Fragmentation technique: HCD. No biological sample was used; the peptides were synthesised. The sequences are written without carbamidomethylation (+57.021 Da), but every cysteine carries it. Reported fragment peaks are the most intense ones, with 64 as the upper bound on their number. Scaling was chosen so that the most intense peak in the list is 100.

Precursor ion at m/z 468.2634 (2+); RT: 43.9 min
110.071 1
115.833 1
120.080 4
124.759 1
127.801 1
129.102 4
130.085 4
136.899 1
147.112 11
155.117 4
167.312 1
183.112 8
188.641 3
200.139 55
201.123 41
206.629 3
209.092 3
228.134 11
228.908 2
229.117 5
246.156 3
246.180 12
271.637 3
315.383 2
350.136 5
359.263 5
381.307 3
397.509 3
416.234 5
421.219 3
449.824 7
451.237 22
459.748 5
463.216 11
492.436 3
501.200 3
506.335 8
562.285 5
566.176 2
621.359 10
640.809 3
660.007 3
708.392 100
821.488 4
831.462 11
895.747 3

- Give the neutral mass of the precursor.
  934.512 Da [(m/z − 1.00728) × 2].

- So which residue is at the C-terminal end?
  Residue: lysine (K).

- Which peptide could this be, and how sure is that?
    NLSDFLVK [near certain, 99%]

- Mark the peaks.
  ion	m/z
immonium F	120.080
y1-18	129.102
y1-17	130.085
y1	147.112
int. LS-18	183.112
a2	200.139
int. LS	201.123
b2	228.134
y2	246.180
int. SDF	350.136
y3	359.263
prec-17^2	459.748
int. LSDF	463.216
y4	506.335
y5	621.359
y6	708.392
y7	821.488

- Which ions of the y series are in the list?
  y1, y2, y3, y4, y5, y6 and y7.

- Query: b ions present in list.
  b2.

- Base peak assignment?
  It is y6 at m/z 708.392: the last 6 residues (SDFLVK), charge 1+.

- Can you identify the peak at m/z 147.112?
  Identity of m/z 147.112: y1 - the last residue (K), charge 1+.